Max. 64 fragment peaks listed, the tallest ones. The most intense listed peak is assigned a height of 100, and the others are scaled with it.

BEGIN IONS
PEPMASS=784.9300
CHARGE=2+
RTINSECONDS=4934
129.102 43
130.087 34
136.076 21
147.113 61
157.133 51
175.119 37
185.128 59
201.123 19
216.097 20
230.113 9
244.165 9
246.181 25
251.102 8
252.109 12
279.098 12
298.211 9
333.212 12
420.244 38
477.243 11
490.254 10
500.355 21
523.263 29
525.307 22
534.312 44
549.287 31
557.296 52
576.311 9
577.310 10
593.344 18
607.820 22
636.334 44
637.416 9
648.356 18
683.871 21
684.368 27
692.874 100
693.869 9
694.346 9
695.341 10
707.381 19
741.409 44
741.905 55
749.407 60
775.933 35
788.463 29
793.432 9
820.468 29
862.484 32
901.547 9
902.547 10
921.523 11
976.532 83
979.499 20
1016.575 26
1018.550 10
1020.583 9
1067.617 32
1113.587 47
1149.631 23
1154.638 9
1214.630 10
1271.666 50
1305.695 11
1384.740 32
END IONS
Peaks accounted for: 692.87 is y13++, 976.53 is y9, 147.11 is y1, 749.41 is y7, 185.13 is b2, 557.30 is y10++, 157.13 is a2, 1271.67 is y12, 1113.59 is y10, 636.33 is y12++, 129.10 is y1-H2O, 420.24 is y4, 775.93 is prec-H2O++, 130.09 is y1-NH3, 862.48 is y8, 1384.74 is y13, 549.29 is y5, 820.47 is b8, 684.37 is y13-NH3++, 246.18 is y2, 1149.63 is b11, 607.82 is y11++, 683.87 is y13-H2O++, 707.38 is b7, 201.12 is int(TV), 648.36 is y6, 593.34 is b6, 333.21 is y3, 252.11 is int(HN), 921.52 is b9, 1305.70 is b13-H2O, 1214.63 is y11, 298.21 is b3, 1020.58 is b10
Sequences that fit: {"AILGTHNITVESSVK": "99%"}
Modifications: none
Formula: C68H117N19O23
Monoisotopic mass: 1567.8570 Da
Precursor error: -7.3 ppm
Source protein: Integrator complex subunit 7 (INTS7, Q9NVH2)
Location: 897-911
Protein's organism: Homo sapiens

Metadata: The sample under study is from Homo sapiens. Sample details: run type: fraction series; strain: HEK293; material: cells; dose: 250 µg peptide; fraction: 06. The peptide ions were fragmented by HCD.